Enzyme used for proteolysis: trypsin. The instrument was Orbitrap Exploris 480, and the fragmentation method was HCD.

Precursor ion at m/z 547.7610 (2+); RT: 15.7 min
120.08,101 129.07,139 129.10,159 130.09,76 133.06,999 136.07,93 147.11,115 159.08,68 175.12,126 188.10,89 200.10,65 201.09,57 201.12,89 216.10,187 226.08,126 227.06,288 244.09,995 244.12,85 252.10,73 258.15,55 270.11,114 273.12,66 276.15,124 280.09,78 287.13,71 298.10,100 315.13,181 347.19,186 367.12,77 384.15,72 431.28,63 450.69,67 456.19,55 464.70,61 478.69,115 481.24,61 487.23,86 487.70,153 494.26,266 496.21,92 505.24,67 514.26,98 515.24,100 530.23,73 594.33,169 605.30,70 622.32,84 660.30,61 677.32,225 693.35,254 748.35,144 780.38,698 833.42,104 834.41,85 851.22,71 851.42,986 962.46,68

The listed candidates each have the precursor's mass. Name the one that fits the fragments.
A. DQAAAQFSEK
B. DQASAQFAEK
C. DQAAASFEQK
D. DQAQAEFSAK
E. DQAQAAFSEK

Pick B, DQASAQFAEK.

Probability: 0.99
Interpreted peaks: imm F (120.08); y1-H2O (129.10); y1-NH3 (130.09); y1 (147.11); internal-AS (159.08); internal-QA (200.10); internal-AE (201.09); a2 (216.10); b2-H2O (226.08); b2-NH3 (227.06); b2 (244.09); y2-H2O (258.15); y2 (276.15); a3 (287.13); b3-NH3 (298.10); b3 (315.13); y3 (347.19); b4-H2O (384.15); y9-H2O++ (481.24); y4 (494.26); y5-NH3 (605.30); y5 (622.32); y6 (693.35); y7 (780.38); y8-H2O (833.42); y8-NH3 (834.41); y8 (851.42); y9-NH3 (962.46)